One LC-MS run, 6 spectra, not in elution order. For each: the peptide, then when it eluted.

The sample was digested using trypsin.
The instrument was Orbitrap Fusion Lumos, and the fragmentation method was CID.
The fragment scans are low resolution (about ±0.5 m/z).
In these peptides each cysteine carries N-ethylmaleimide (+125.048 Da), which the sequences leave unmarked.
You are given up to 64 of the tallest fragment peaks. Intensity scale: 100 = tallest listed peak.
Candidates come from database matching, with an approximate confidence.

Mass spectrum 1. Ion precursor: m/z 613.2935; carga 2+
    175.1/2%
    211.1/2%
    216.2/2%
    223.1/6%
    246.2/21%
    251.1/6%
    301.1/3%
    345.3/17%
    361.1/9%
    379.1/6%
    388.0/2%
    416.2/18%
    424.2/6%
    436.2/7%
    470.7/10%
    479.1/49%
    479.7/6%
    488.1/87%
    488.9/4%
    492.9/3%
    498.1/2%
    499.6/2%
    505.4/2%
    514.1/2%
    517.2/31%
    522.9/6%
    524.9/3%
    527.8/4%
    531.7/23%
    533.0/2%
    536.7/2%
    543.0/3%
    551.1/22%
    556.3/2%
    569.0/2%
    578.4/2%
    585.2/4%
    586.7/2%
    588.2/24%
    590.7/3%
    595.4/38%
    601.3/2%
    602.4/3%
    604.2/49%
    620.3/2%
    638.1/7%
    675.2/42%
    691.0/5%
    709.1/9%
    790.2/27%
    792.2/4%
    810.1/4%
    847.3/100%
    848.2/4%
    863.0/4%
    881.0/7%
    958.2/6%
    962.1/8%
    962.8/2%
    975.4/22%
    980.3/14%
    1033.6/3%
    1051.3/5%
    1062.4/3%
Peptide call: YSQGDSATAVAR (0.99)
Peak identities:
    175.1/2% (y1)
    211.1/2% (unknown)
    216.2/2% (unknown)
    223.1/6% (a2)
    246.2/21% (y2)
    251.1/6% (b2)
    301.1/3% (unknown)
    345.3/17% (y3)
    361.1/9% (b3-H2O)
    379.1/6% (b3)
    388.0/2% (unknown)
    416.2/18% (y4)
    424.2/6% (y9++)
    436.2/7% (b4)
    470.7/10% (unknown)
    479.1/49% (y10-H2O++)
    479.7/6% (unknown)
    488.1/87% (y10++)
    488.9/4% (unknown)
    492.9/3% (unknown)
    498.1/2% (unknown)
    499.6/2% (unknown)
    505.4/2% (unknown)
    514.1/2% (unknown)
    517.2/31% (y5)
    522.9/6% (unknown)
    524.9/3% (unknown)
    527.8/4% (unknown)
    531.7/23% (y11++)
    533.0/2% (b5-H2O)
    536.7/2% (unknown)
    543.0/3% (unknown)
    551.1/22% (b5)
    556.3/2% (unknown)
    569.0/2% (unknown)
    578.4/2% (unknown)
    585.2/4% (unknown)
    586.7/2% (unknown)
    588.2/24% (y6)
    590.7/3% (unknown)
    595.4/38% (unknown)
    601.3/2% (unknown)
    602.4/3% (unknown)
    604.2/49% (p-H2O++)
    620.3/2% (unknown)
    638.1/7% (b6)
    675.2/42% (y7)
    691.0/5% (unknown)
    709.1/9% (b7)
    790.2/27% (y8)
    792.2/4% (b8-H2O)
    810.1/4% (b8)
    847.3/100% (y9)
    848.2/4% (y9 isotope)
    863.0/4% (unknown)
    881.0/7% (unknown)
    958.2/6% (unknown)
    962.1/8% (unknown)
    962.8/2% (unknown)
    975.4/22% (y10)
    980.3/14% (b10)
    1033.6/3% (unknown)
    1051.3/5% (b11)
    1062.4/3% (y11)
Recorded at 9.2 min

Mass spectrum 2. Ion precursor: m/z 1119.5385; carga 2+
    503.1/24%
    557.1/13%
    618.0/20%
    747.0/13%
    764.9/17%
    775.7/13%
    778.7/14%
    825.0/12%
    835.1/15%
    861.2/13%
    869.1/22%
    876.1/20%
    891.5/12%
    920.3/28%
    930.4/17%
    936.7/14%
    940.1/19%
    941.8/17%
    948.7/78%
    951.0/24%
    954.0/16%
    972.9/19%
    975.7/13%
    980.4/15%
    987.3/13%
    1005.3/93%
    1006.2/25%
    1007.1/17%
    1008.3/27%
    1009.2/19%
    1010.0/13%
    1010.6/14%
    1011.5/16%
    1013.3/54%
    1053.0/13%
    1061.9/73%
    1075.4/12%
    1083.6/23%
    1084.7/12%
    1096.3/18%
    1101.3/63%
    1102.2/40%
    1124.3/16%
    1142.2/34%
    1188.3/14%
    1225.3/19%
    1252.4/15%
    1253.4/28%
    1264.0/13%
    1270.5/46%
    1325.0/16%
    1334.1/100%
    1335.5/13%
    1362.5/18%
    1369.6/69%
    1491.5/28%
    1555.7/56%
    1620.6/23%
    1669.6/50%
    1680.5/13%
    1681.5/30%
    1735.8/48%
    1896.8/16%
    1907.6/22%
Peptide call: DIIGGINWVQEHEEDGDLAK (0.99)
Peak identities:
    503.1/24% (y5)
    557.1/13% (unknown)
    618.0/20% (y6)
    747.0/13% (y7)
    764.9/17% (unknown)
    775.7/13% (unknown)
    778.7/14% (unknown)
    825.0/12% (unknown)
    835.1/15% (y14++)
    861.2/13% (unknown)
    869.1/22% (b8)
    876.1/20% (y8)
    891.5/12% (unknown)
    920.3/28% (y16++)
    930.4/17% (unknown)
    936.7/14% (unknown)
    940.1/19% (unknown)
    941.8/17% (unknown)
    948.7/78% (y17++)
    951.0/24% (unknown)
    954.0/16% (unknown)
    972.9/19% (unknown)
    975.7/13% (unknown)
    980.4/15% (unknown)
    987.3/13% (unknown)
    1005.3/93% (y18++)
    1006.2/25% (unknown)
    1007.1/17% (unknown)
    1008.3/27% (unknown)
    1009.2/19% (unknown)
    1010.0/13% (unknown)
    1010.6/14% (unknown)
    1011.5/16% (unknown)
    1013.3/54% (y9)
    1053.0/13% (unknown)
    1061.9/73% (y19++)
    1075.4/12% (unknown)
    1083.6/23% (unknown)
    1084.7/12% (unknown)
    1096.3/18% (b10)
    1101.3/63% (unknown)
    1102.2/40% (unknown)
    1124.3/16% (y10-H2O)
    1142.2/34% (y10)
    1188.3/14% (unknown)
    1225.3/19% (b11)
    1252.4/15% (y11-H2O)
    1253.4/28% (y11-NH3)
    1264.0/13% (unknown)
    1270.5/46% (y11)
    1325.0/16% (unknown)
    1334.1/100% (unknown)
    1335.5/13% (unknown)
    1362.5/18% (b12)
    1369.6/69% (y12)
    1491.5/28% (b13)
    1555.7/56% (y13)
    1620.6/23% (b14)
    1669.6/50% (y14)
    1680.5/13% (unknown)
    1681.5/30% (unknown)
    1735.8/48% (b15)
    1896.8/16% (y17)
    1907.6/22% (b17)
Recorded at 87.8 min

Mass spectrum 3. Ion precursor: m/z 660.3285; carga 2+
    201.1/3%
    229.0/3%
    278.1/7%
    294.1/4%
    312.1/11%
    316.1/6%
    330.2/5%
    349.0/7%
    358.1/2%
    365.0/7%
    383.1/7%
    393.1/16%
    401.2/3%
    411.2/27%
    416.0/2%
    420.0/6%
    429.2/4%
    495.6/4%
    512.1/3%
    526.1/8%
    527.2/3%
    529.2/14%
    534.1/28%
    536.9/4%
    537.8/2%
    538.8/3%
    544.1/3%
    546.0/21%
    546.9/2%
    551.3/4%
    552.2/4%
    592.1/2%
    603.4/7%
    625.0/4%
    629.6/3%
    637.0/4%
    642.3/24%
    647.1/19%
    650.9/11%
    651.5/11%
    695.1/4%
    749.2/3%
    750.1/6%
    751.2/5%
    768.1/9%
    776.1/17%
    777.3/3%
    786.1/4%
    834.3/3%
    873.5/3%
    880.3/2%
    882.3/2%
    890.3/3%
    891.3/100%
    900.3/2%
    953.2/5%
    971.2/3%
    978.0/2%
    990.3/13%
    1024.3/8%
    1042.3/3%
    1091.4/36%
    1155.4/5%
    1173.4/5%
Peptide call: EVTVDEINAAMK (0.99)
Peak identities:
    201.1/3% (a2)
    229.0/3% (b2)
    278.1/7% (y2)
    294.1/4% (unknown)
    312.1/11% (b3-H2O)
    316.1/6% (unknown)
    330.2/5% (b3)
    349.0/7% (y3)
    358.1/2% (unknown)
    365.0/7% (unknown)
    383.1/7% (unknown)
    393.1/16% (unknown)
    401.2/3% (a4)
    411.2/27% (b4-H2O)
    416.0/2% (unknown)
    420.0/6% (y4)
    429.2/4% (b4)
    495.6/4% (y9++)
    512.1/3% (unknown)
    526.1/8% (b5-H2O)
    527.2/3% (b5-H2O isotope)
    529.2/14% (unknown)
    534.1/28% (y5)
    536.9/4% (unknown)
    537.8/2% (unknown)
    538.8/3% (unknown)
    544.1/3% (b5)
    546.0/21% (y10++)
    546.9/2% (unknown)
    551.3/4% (unknown)
    552.2/4% (unknown)
    592.1/2% (unknown)
    603.4/7% (unknown)
    625.0/4% (unknown)
    629.6/3% (unknown)
    637.0/4% (unknown)
    642.3/24% (unknown)
    647.1/19% (y6)
    650.9/11% (unknown)
    651.5/11% (p-H2O++)
    695.1/4% (unknown)
    749.2/3% (unknown)
    750.1/6% (unknown)
    751.2/5% (unknown)
    768.1/9% (b7-H2O)
    776.1/17% (y7)
    777.3/3% (unknown)
    786.1/4% (unknown)
    834.3/3% (unknown)
    873.5/3% (unknown)
    880.3/2% (unknown)
    882.3/2% (b8-H2O)
    890.3/3% (unknown)
    891.3/100% (y8)
    900.3/2% (b8)
    953.2/5% (unknown)
    971.2/3% (b9)
    978.0/2% (unknown)
    990.3/13% (y9)
    1024.3/8% (b10-H2O)
    1042.3/3% (b10)
    1091.4/36% (y10)
    1155.4/5% (b11-H2O)
    1173.4/5% (unknown)
Recorded at 49.2 min

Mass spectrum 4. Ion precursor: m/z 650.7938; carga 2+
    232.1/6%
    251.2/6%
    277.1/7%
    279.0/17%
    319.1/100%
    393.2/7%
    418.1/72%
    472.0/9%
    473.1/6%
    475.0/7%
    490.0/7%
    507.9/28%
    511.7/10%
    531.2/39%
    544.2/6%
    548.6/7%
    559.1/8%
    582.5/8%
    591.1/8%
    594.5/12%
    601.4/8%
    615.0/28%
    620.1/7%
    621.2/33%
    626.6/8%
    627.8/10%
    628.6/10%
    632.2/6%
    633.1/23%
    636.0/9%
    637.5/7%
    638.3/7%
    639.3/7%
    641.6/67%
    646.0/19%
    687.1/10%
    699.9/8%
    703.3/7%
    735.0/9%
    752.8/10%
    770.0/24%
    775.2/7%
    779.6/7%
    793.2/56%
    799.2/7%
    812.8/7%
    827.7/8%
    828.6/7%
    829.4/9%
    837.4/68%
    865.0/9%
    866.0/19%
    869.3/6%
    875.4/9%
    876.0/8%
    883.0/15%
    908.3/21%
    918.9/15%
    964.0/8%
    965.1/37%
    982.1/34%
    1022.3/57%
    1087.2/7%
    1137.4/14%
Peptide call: YDNDFDLVSGR (0.99)
Peak identities:
    232.1/6% (y2)
    251.2/6% (unknown)
    277.1/7% (unknown)
    279.0/17% (b2)
    319.1/100% (y3)
    393.2/7% (b3)
    418.1/72% (y4)
    472.0/9% (unknown)
    473.1/6% (unknown)
    475.0/7% (unknown)
    490.0/7% (b4-H2O)
    507.9/28% (b4)
    511.7/10% (y9++)
    531.2/39% (y5)
    544.2/6% (unknown)
    548.6/7% (unknown)
    559.1/8% (unknown)
    582.5/8% (unknown)
    591.1/8% (unknown)
    594.5/12% (unknown)
    601.4/8% (unknown)
    615.0/28% (unknown)
    620.1/7% (unknown)
    621.2/33% (unknown)
    626.6/8% (unknown)
    627.8/10% (unknown)
    628.6/10% (unknown)
    632.2/6% (unknown)
    633.1/23% (unknown)
    636.0/9% (unknown)
    637.5/7% (unknown)
    638.3/7% (unknown)
    639.3/7% (unknown)
    641.6/67% (p-H2O++)
    646.0/19% (y6)
    687.1/10% (unknown)
    699.9/8% (unknown)
    703.3/7% (unknown)
    735.0/9% (unknown)
    752.8/10% (unknown)
    770.0/24% (b6)
    775.2/7% (y7-H2O)
    779.6/7% (unknown)
    793.2/56% (y7)
    799.2/7% (unknown)
    812.8/7% (unknown)
    827.7/8% (unknown)
    828.6/7% (unknown)
    829.4/9% (unknown)
    837.4/68% (unknown)
    865.0/9% (b7-H2O)
    866.0/19% (b7-NH3)
    869.3/6% (unknown)
    875.4/9% (unknown)
    876.0/8% (unknown)
    883.0/15% (b7)
    908.3/21% (y8)
    918.9/15% (unknown)
    964.0/8% (unknown)
    965.1/37% (b8-NH3)
    982.1/34% (b8)
    1022.3/57% (y9)
    1087.2/7% (unknown)
    1137.4/14% (y10)
Recorded at 47.7 min

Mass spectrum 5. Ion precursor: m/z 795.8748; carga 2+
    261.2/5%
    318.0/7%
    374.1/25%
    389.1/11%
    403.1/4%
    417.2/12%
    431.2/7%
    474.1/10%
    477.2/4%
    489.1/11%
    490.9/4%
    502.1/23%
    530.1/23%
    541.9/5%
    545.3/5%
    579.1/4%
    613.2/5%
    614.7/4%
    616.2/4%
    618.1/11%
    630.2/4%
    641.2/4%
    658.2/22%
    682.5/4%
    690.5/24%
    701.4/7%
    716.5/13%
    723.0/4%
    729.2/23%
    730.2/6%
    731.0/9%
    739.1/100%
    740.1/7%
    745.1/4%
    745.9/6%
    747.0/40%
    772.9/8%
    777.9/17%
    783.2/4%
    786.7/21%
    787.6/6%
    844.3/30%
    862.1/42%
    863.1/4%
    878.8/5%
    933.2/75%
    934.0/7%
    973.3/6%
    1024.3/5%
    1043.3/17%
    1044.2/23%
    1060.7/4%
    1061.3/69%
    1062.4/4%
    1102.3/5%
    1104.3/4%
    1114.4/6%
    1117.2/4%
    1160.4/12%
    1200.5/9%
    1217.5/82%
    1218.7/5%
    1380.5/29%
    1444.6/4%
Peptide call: LPYGVQADEEDAQR (0.99)
Peak identities:
    261.2/5% (unknown)
    318.0/7% (unknown)
    374.1/25% (y3 or b3)
    389.1/11% (unknown)
    403.1/4% (a4)
    417.2/12% (unknown)
    431.2/7% (b4)
    474.1/10% (unknown)
    477.2/4% (unknown)
    489.1/11% (y4)
    490.9/4% (unknown)
    502.1/23% (a5)
    530.1/23% (b5)
    541.9/5% (unknown)
    545.3/5% (unknown)
    579.1/4% (unknown)
    613.2/5% (unknown)
    614.7/4% (unknown)
    616.2/4% (unknown)
    618.1/11% (y5)
    630.2/4% (a6)
    641.2/4% (b6-NH3)
    658.2/22% (b6)
    682.5/4% (unknown)
    690.5/24% (y12++)
    701.4/7% (unknown)
    716.5/13% (unknown)
    723.0/4% (unknown)
    729.2/23% (b7 or y6-H2O)
    730.2/6% (unknown)
    731.0/9% (unknown)
    739.1/100% (y13++)
    740.1/7% (unknown)
    745.1/4% (unknown)
    745.9/6% (unknown)
    747.0/40% (y6)
    772.9/8% (unknown)
    777.9/17% (unknown)
    783.2/4% (unknown)
    786.7/21% (p-H2O++)
    787.6/6% (unknown)
    844.3/30% (b8)
    862.1/42% (y7)
    863.1/4% (y7 isotope)
    878.8/5% (unknown)
    933.2/75% (y8)
    934.0/7% (y8 isotope)
    973.3/6% (b9)
    1024.3/5% (unknown)
    1043.3/17% (y9-H2O)
    1044.2/23% (y9-NH3)
    1060.7/4% (unknown)
    1061.3/69% (y9)
    1062.4/4% (y9 isotope)
    1102.3/5% (b10)
    1104.3/4% (unknown)
    1114.4/6% (unknown)
    1117.2/4% (unknown)
    1160.4/12% (y10)
    1200.5/9% (b11-NH3 or y11-NH3)
    1217.5/82% (y11)
    1218.7/5% (y11 isotope)
    1380.5/29% (y12)
    1444.6/4% (unknown)
Recorded at 29.0 min

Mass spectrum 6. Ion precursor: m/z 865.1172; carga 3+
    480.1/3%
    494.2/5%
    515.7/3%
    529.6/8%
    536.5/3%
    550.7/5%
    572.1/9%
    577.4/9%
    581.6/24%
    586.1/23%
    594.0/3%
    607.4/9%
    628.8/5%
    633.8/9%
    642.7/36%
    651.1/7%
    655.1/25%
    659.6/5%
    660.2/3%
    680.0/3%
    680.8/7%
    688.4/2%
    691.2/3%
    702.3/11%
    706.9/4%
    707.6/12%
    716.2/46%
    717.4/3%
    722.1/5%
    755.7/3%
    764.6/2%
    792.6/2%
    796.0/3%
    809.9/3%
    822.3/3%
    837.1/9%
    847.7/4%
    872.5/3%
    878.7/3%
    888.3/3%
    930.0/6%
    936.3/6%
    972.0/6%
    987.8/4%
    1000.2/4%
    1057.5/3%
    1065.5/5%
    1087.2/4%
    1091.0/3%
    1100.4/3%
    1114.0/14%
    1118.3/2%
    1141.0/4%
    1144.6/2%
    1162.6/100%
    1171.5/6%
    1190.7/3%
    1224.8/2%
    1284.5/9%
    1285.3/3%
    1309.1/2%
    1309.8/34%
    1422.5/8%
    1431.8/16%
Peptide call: APGSPVAGHANVLIFPDLDAGNIGYK (0.99)
Peak identities:
    480.1/3% (unknown)
    494.2/5% (unknown)
    515.7/3% (unknown)
    529.6/8% (b12++)
    536.5/3% (unknown)
    550.7/5% (unknown)
    572.1/9% (unknown)
    577.4/9% (b13-H2O++)
    581.6/24% (y11++)
    586.1/23% (b13++)
    594.0/3% (unknown)
    607.4/9% (unknown)
    628.8/5% (unknown)
    633.8/9% (b14-H2O++)
    642.7/36% (b14++)
    651.1/7% (y6)
    655.1/25% (y12++)
    659.6/5% (unknown)
    660.2/3% (unknown)
    680.0/3% (unknown)
    680.8/7% (unknown)
    688.4/2% (unknown)
    691.2/3% (unknown)
    702.3/11% (unknown)
    706.9/4% (unknown)
    707.6/12% (b15-H2O++ or b15-NH3++)
    716.2/46% (b15++)
    717.4/3% (unknown)
    722.1/5% (y7)
    755.7/3% (unknown)
    764.6/2% (unknown)
    792.6/2% (unknown)
    796.0/3% (unknown)
    809.9/3% (unknown)
    822.3/3% (b17++)
    837.1/9% (y8)
    847.7/4% (unknown)
    872.5/3% (unknown)
    878.7/3% (unknown)
    888.3/3% (unknown)
    930.0/6% (unknown)
    936.3/6% (b19++)
    972.0/6% (b20++)
    987.8/4% (unknown)
    1000.2/4% (unknown)
    1057.5/3% (b22++)
    1065.5/5% (y10)
    1087.2/4% (unknown)
    1091.0/3% (unknown)
    1100.4/3% (unknown)
    1114.0/14% (b23++)
    1118.3/2% (unknown)
    1141.0/4% (y22++)
    1144.6/2% (unknown)
    1162.6/100% (y11)
    1171.5/6% (b13)
    1190.7/3% (unknown)
    1224.8/2% (unknown)
    1284.5/9% (b14)
    1285.3/3% (b14 isotope)
    1309.1/2% (unknown)
    1309.8/34% (y12)
    1422.5/8% (y13)
    1431.8/16% (b15)
Recorded at 103.7 min